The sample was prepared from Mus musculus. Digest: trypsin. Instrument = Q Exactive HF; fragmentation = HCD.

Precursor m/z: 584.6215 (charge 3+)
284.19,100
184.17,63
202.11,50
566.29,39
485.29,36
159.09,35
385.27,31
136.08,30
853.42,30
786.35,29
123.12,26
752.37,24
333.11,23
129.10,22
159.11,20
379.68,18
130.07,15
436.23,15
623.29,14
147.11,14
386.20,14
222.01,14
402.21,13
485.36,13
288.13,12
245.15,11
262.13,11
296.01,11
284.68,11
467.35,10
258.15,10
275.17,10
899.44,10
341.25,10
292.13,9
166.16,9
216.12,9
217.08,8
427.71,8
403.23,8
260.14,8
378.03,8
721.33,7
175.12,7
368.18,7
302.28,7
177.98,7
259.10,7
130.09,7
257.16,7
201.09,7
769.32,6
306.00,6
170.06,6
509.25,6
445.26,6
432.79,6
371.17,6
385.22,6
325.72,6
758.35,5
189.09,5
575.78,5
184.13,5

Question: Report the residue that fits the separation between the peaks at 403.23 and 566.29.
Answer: The spacing comes out at 163.06. That corresponds to tyrosine (Y), residue mass 163.06.

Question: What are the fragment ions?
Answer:
y(4) 566.29
imm(W) 159.09
imm(Y) 136.08
y(6) 853.42
b(7) 786.35
y(5) 752.37
y(1)-H2O 129.10
b(6) 623.29
y(1) 147.11
y(3)-NH3 386.20
y(2)-NH3 258.15
y(2) 275.17
b(8) 899.44
y(3) 403.23
b(3) 259.10
y(1)-NH3 130.09
y(2)-H2O 257.16
b(7)-NH3 769.32
b(5) 509.25
y(3)-H2O 385.22

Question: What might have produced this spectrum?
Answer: SGNIHNYLTWYQQK
Reliability: 99%
Alternative assignments: none in contention